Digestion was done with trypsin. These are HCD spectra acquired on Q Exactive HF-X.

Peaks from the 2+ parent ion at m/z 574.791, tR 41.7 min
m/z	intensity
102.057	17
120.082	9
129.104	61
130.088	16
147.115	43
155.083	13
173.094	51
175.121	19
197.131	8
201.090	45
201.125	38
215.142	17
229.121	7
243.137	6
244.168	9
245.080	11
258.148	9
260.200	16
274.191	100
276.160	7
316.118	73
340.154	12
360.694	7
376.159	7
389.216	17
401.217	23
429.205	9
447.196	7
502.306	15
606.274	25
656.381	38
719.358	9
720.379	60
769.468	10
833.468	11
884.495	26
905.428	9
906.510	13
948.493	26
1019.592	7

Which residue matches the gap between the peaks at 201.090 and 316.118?
The residue mass of aspartate (D) is 115.027, which matches the gap of 115.028.

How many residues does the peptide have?
The peptide has 10 residues.

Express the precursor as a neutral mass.
The neutral mass is 1147.567 Da, from (m/z − 1.00728) × 2.

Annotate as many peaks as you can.
102.06 -> Imm-E, 173.09 -> a2, 175.12 -> y1, 201.09 -> b2, 201.13 -> internal DI-CO, 229.12 -> internal DI, 245.08 -> internal ED, 274.19 -> y2, 316.12 -> b3, 360.69 -> y6++, 376.16 -> internal DIM[+15.9949], 389.22 -> y3, 429.21 -> b4, 447.20 -> internal DIM[+15.9949]A, 502.31 -> y4, 656.38 -> y6-CH4SO, 720.38 -> y6, 769.47 -> y7-CH4SO, 833.47 -> y7, 884.50 -> y8-CH4SO, 948.49 -> y8

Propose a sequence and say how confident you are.
AEDIM[+15.9949]ALDVR
Assignment confidence: secure

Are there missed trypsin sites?
Missed sites: 0.